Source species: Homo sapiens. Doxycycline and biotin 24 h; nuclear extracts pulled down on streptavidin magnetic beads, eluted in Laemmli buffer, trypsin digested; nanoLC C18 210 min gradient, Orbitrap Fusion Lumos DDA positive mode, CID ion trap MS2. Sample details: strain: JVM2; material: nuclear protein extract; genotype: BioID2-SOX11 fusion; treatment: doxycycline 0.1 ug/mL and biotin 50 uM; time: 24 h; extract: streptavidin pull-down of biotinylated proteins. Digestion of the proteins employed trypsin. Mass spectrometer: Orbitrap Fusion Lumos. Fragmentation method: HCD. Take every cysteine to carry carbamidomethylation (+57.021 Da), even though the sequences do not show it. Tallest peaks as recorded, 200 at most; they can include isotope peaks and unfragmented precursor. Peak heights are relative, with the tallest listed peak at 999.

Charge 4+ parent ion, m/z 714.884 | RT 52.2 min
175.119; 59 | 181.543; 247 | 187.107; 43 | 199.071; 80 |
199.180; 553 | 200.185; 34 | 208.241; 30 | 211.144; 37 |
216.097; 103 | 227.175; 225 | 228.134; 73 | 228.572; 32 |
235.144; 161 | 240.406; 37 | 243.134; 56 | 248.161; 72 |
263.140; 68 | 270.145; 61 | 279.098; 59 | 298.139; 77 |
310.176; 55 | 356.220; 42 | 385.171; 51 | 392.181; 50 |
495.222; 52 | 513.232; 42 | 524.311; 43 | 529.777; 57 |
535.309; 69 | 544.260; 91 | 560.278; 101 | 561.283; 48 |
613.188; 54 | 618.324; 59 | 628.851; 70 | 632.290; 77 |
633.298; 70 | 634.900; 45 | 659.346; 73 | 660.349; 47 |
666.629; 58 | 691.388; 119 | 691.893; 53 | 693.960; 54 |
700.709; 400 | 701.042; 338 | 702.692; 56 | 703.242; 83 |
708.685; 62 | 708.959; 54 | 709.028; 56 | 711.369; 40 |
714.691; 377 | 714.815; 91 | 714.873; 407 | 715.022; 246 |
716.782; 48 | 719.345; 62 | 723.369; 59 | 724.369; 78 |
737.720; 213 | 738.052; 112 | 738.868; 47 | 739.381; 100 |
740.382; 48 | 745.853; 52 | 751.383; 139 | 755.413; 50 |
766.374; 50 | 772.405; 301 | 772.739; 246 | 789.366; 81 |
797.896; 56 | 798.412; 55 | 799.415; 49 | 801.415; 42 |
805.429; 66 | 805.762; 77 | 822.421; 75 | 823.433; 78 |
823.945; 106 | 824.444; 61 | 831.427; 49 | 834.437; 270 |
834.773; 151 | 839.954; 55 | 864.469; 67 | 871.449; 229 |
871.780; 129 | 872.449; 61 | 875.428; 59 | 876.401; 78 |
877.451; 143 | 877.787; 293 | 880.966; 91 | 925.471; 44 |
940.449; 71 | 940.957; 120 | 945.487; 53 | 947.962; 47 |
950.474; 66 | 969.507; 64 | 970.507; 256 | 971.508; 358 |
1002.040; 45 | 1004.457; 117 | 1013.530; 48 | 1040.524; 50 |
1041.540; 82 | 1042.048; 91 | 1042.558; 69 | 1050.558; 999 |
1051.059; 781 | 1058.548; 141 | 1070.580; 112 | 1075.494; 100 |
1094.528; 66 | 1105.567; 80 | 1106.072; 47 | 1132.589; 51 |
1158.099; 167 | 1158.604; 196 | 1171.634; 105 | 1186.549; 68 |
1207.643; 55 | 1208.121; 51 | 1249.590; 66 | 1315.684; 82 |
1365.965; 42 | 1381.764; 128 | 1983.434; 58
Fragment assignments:
* 248.161 = y2 +TK
* 535.309 = y5 +SLS
* 751.383 = y7 +SE
* 864.469 = y8 +I
* 1058.548 = y10 +GH
* 529.777 = y10++
* 1171.634 = y11 +I
* 1381.764 = y13 +PI
* 691.388 = y13++
* 755.413 = y15++ +GA
* 823.945 = y16++ +H
* 880.966 = y17++ +N
* 945.487 = y18++ +E
* 1002.040 = y19++ +L
* 1050.558 = y20++ +P
* 700.709 = y20+++
* 1158.099 = y22++ +SQ
* 772.405 = y22+++
* 1207.643 = y23++ +V
* 805.429 = y23+++
* 834.437 = y24+++ +S
* 1315.684 = y25++ +E
* 877.451 = y25+++
* 227.175 = b2 +LI
* 356.220 = b3 +E
* 524.311 = b5-H2O
* 199.180 = a2
* 187.107 = internal SV
* 211.144 = internal PL
* 216.097 = internal SQ
* 243.134 = internal IE
* 200.185 = a2 iso1
* 691.893 = y13++ iso1
* 701.042 = y20+++ iso1
* 772.739 = y22+++ iso1
* 805.762 = y23+++ iso1
* 824.444 = y16++ iso1
* 834.773 = y24+++ iso1
* 877.787 = y25+++ iso1
* 1051.059 = y20++ iso1
* 1158.604 = y22++ iso1
ID: LIESVSQPLENHGAPIIGHISESLSTK (high)
Modified residues: none; Formula: C125H206N34O42; Protein's organism: Homo sapiens; Neutral mass: 2855.507 Da; Residues the ladder does not order: S6-Q7, G13-A14, P15-I16, G18-H19, S21-E22, S23-S25, T26-K27